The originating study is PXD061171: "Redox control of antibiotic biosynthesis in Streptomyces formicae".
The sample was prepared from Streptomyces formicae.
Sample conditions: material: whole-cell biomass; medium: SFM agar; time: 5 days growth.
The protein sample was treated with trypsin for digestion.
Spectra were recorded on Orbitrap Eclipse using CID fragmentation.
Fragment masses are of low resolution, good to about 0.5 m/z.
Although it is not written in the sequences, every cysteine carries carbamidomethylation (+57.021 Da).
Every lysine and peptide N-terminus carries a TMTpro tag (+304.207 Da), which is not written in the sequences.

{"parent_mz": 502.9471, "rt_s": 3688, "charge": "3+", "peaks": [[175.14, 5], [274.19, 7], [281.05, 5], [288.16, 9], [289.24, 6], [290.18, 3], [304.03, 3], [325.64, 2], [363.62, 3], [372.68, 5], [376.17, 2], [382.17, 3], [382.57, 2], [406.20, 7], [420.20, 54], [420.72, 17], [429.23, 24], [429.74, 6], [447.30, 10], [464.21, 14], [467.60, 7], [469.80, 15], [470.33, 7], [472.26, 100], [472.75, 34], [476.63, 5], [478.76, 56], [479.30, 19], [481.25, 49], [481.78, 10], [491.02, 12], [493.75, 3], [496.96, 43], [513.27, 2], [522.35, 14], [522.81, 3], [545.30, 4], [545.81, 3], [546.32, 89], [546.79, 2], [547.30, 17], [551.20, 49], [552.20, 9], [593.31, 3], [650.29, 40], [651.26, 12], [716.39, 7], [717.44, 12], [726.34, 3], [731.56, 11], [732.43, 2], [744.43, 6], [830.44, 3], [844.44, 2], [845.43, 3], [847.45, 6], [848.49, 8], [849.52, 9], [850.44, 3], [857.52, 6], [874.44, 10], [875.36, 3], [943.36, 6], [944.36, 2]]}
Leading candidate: AAVPTLVSCER
Probability: 0.99
Modifications: only the fixed ones
Calculated mass: 1505.8197 Da
Bond coverage: 8 of 10
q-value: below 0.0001
Source protein: 50S ribosomal protein L32 (rpmF, A0ABY3WIK4)
Organism: Streptomyces formicae
Measured neutral mass: 1505.819 Da
Stretches of unproven order: P4-T5, C9-E10
Fragment annotation: 175.14 -> y1, 464.21 -> y3, 551.20 -> y4, 650.29 -> y5, 325.64 -> y5 2+, 382.17 -> y6 2+, 481.25 -> y8 2+, 376.17 -> b1, 447.30 -> b2, 546.32 -> b3, 744.43 -> b5, 372.68 -> b5 2+, 857.52 -> b6, 478.76 -> b7 2+, 522.35 -> b8 2+, 847.45 -> y7-NH3, 472.26 -> y8-H2O 2+, 420.20 -> b6-H2O 2+, 469.80 -> b7-H2O 2+, 429.23 -> b2-H2O or b6 2+, 496.96 -> prec-H2O 3+, 552.20 -> y4 13C, 651.26 -> y5 13C